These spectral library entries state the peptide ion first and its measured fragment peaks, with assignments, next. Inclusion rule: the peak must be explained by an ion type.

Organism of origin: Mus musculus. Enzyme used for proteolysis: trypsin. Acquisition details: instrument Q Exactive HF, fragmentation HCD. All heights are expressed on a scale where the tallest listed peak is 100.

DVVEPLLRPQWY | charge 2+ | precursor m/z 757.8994
| 136.075 | 26 | = Imm-Y
| 159.091 | 14 | = Imm-W
| 182.081 | 6 | = y1
| 183.148 | 12 | = int(PL-CO)
| 187.107 | 73 | = a2
| 198.124 | 1 | = int(PQ-CO)
| 199.107 | 5 | = int(EP-CO)
| 199.143 | 2 | = int(VV)
| 201.123 | 13 | = int(VE-CO)
| 211.143 | 9 | = int(PL)
| 215.102 | 91 | = b2
| 226.118 | 13 | = int(PQ)
| 227.101 | 8 | = int(EP)
| 229.118 | 22 | = int(VE)
| 296.158 | 2 | = b3-H2O
| 314.170 | 28 | = b3
| 326.169 | 4 | = int(VEP)
| 368.159 | 4 | = y2
| 412.198 | 2 | = int(PQW)
| 443.210 | 4 | = b4
| 480.324 | 9 | = int(PLLR)
| 536.797 | 6 | = y8^2
| 593.269 | 6 | = y4
| 705.437 | 6 | = int(PLLRPQ)
| 749.368 | 15 | = y5
| 862.453 | 15 | = y6
| 922.537 | 4 | = b8
| 975.541 | 8 | = y7
| 1072.589 | 100 | = y8
| 1119.645 | 2 | = a10
| 1147.647 | 2 | = b10
| 1183.634 | 4 | = y9-H2O
| 1184.612 | 2 | = y9-NH3
| 1201.628 | 20 | = y9
| 1300.699 | 7 | = y10
Estimated probability: 0.99

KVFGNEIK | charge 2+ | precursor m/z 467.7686
| 120.081 | 49 | = Imm-F
| 129.102 | 100 | = y1-H2O
| 130.086 | 33 | = y1-NH3
| 147.112 | 36 | = y1
| 210.160 | 3 | = b2-H2O
| 211.142 | 4 | = b2-NH3
| 260.195 | 12 | = y2
| 301.113 | 3 | = int(GNE)
| 319.138 | 2 | = int(FGN)
| 371.227 | 3 | = y3-H2O
| 448.179 | 14 | = int(FGNE)
| 459.249 | 2 | = p-NH3^2
| 486.251 | 2 | = y4-NH3
| 560.299 | 9 | = y5
| 658.309 | 4 | = b6-NH3
| 675.338 | 3 | = b6
| 707.368 | 49 | = y6
| 806.432 | 13 | = y7
Estimated probability: 0.99

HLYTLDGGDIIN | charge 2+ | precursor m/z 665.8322
| 133.060 | 54 | = y1
| 136.075 | 96 | = Imm-Y
| 223.155 | 17 | = a2
| 229.117 | 40 | = y2-NH3
| 246.144 | 17 | = y2
| 251.149 | 29 | = b2
| 396.200 | 11 | = b3-H2O
| 414.209 | 7 | = b3
| 515.260 | 7 | = b4
| 610.334 | 7 | = b5-H2O
| 628.341 | 9 | = b5
| 743.367 | 20 | = b6
| 972.438 | 100 | = b9
| 1085.525 | 28 | = b10
Estimated probability: 0.99

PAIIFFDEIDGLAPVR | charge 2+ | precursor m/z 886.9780
| 120.081 | 9 | = Imm-F
| 141.102 | 23 | = a2
| 169.096 | 100 | = b2
| 175.118 | 8 | = y1
| 185.128 | 1 | = int(AI)
| 197.127 | 2 | = int(PV)
| 199.180 | 6 | = int(II-CO)
| 227.175 | 4 | = int(II)
| 233.164 | 3 | = int(IF-CO)
| 254.185 | 6 | = a3
| 261.157 | 5 | = int(IF)
| 282.180 | 78 | = b3
| 298.211 | 2 | = int(AII)
| 354.212 | 5 | = y3-NH3
| 367.269 | 14 | = a4
| 371.239 | 11 | = y3
| 395.264 | 16 | = b4
| 425.249 | 2 | = y4-NH3
| 442.275 | 8 | = y4
| 514.335 | 5 | = a5
| 542.331 | 6 | = b5
| 612.380 | 36 | = y6
| 727.408 | 7 | = y7
| 840.490 | 7 | = y8
| 933.470 | 1 | = b8
| 969.531 | 13 | = y9
| 1084.560 | 21 | = y10
| 1231.627 | 29 | = y11
| 1378.693 | 41 | = y12
| 1491.783 | 21 | = y13
| 1604.862 | 3 | = y14
| 1605.859 | 4 | = y14 iso1
| 1675.901 | 1 | = y15
Estimated probability: 0.99

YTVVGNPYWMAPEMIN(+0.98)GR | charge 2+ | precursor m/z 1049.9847
| 136.075 | 29 | = Imm-Y
| 158.092 | 3 | = y1-NH3
| 159.091 | 10 | = Imm-W
| 171.148 | 5 | = int(VV-CO)
| 173.127 | 4 | = int(TV-CO)
| 175.118 | 22 | = y1
| 199.108 | 3 | = int(PE-CO)
| 199.142 | 3 | = int(VV)
| 201.123 | 11 | = int(TV)
| 212.102 | 4 | = int(NP)
| 227.100 | 3 | = int(PE)
| 232.139 | 100 | = y2
| 233.127 | 14 | = int(PY-CO)
| 237.122 | 12 | = a2
| 247.107 | 39 | = b2-H2O
| 261.120 | 8 | = int(PY)
| 265.117 | 14 | = b2
| 271.138 | 9 | = int(VGN)
| 298.139 | 2 | = int(APE)
| 330.136 | 4 | = y3-NH3
| 346.175 | 38 | = b3-H2O
| 347.166 | 41 | = y3
| 364.183 | 9 | = b3
| 435.258 | 3 | = a4
| 447.200 | 10 | = int(PYW)
| 460.247 | 4 | = y4
| 463.258 | 4 | = b4
| 578.239 | 4 | = int(PYWM)
| 591.289 | 8 | = y5
| 616.302 | 2 | = b6-H2O
| 617.288 | 9 | = b6-NH3
| 634.311 | 2 | = b6
| 649.280 | 5 | = int(PYWMA)
| 714.339 | 3 | = b7-NH3
| 800.357 | 3 | = y7-NH3
| 817.382 | 50 | = y7
| 877.403 | 4 | = b8-NH3
| 888.421 | 32 | = y8
| 1019.460 | 35 | = y9
| 1205.541 | 26 | = y10
| 1368.594 | 10 | = y11
| 1465.657 | 63 | = y12
| 1579.687 | 5 | = y13
| 1636.727 | 19 | = y14
| 1735.793 | 3 | = y15
Estimated probability: 0.99